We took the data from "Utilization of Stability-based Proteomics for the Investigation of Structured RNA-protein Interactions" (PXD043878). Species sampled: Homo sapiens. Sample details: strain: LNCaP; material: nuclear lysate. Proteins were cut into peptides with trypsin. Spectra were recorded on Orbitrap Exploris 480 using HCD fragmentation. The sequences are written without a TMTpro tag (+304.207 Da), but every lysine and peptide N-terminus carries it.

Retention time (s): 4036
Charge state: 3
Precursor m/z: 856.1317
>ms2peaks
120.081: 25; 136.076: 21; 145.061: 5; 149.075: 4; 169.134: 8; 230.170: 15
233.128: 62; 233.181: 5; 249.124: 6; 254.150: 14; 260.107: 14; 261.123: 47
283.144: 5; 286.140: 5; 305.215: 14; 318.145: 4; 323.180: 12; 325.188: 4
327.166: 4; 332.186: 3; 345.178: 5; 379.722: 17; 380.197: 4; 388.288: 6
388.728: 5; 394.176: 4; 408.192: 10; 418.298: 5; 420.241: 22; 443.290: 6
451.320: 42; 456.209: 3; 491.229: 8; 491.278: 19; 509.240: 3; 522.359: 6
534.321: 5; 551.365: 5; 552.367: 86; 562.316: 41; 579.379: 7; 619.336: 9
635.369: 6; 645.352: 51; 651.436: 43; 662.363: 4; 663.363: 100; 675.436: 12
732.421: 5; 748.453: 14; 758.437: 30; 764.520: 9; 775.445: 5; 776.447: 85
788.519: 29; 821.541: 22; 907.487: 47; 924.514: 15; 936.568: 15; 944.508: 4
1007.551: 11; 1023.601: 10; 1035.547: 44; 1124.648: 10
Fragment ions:
120.081  immonium F
136.076  immonium Y
233.128  int(PY-28)
249.124  int(FT)
260.107  int(MQ)
261.123  int(PY)
286.140  int(N(deam)GL)
305.215  intact tag
408.192  int(PYF)
420.241  b1
451.320  y1
491.278  b2
509.240  int(PYFT)
534.321  a3
552.367  y2
562.316  b3
635.369  a4
645.352  b4-18
651.436  y3
663.363  b4
748.453  a5
758.437  b5-18
764.520  y4
776.447  b5
821.541  y5
907.487  b6
936.568  y6
1007.551  a7
1023.601  y7
1035.547  b7
1124.648  y8
Leading candidate: DAATIMQPYFTSN(deam)GLVTK (near certain)
Formula: C103[13C]14H186N22[15N]4O35S
Calculated monoisotopic mass: 2565.3646 Da
Explained intensity: 79%
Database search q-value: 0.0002
Source protein: Cytoplasmic dynein 1 heavy chain 1 (DYNC1H1, Q14204)
Protein's organism: Homo sapiens
Precursor neutral mass: 2565.373 Da